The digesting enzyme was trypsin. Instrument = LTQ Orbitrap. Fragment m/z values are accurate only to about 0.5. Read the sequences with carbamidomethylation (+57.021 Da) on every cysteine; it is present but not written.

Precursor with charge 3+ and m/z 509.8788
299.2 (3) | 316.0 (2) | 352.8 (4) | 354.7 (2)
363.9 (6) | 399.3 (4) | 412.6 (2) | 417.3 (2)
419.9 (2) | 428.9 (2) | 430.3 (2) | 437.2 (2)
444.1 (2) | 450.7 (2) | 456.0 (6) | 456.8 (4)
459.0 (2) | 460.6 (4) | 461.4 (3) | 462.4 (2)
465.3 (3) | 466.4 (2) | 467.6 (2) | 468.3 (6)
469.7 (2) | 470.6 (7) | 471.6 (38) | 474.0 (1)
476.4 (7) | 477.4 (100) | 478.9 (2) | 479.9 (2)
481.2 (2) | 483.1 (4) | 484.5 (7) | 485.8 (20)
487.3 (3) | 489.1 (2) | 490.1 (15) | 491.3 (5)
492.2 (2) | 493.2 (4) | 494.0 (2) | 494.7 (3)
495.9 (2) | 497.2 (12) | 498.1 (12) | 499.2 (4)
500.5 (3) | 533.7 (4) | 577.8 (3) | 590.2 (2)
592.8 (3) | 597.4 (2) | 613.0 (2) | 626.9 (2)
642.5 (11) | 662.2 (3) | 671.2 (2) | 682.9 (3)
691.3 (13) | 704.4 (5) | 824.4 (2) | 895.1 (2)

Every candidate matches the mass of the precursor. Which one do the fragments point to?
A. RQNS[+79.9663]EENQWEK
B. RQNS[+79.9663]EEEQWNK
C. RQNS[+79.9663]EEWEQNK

RQNS[+79.9663]EENQWEK (A). The b and y ion matches total 12 for A, 8 for B and 7 for C.

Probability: 99%
Annotated peaks:
704.4,y5
352.8,y5^2
399.3,b3
691.3,b10^2
468.3,b4-98
299.2,b5-98^2
363.9,b6-98^2
577.8,b9-98^2
642.5,b10-98^2
477.4,parent-98^3